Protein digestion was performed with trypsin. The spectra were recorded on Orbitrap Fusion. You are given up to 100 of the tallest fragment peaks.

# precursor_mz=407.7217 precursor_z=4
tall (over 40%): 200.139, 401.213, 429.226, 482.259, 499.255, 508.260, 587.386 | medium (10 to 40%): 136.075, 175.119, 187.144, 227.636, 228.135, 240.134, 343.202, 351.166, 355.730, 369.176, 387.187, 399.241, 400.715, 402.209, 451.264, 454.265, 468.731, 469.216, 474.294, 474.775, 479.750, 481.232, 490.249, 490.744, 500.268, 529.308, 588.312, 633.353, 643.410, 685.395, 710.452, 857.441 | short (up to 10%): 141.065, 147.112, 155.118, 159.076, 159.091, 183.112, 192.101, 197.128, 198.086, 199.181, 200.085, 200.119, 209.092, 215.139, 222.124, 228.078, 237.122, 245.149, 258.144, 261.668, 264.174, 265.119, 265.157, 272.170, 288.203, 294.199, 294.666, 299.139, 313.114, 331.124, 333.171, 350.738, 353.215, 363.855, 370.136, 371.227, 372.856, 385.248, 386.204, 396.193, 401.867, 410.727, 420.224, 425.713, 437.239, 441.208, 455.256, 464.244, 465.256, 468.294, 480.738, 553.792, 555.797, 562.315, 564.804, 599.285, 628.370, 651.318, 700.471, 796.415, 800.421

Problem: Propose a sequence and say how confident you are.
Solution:
- EKEILGTGDGVKPER | 99%

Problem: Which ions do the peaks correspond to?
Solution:
mz,ion
141.065,internal-GT-18
159.076,internal-GT
175.119,y1
240.134,b2-18
258.144,b2
265.157,y4(2+)
331.124,internal-GTGD
343.202,y6(2+)
353.215,internal-KEI-18
369.176,b3-18
371.227,internal-KEI
387.187,b3
400.715,y7(2+)
401.213,y3
420.224,y8-18(2+)
429.226,y8(2+)
454.265,internal-VKPE
479.750,y9(2+)
482.259,b4-18
499.255,y10-18(2+)
500.268,b4
508.260,y10(2+)
529.308,y4
555.797,y11-18(2+)
564.804,y11(2+)
628.370,y5
685.395,y6
800.421,y7
857.441,y8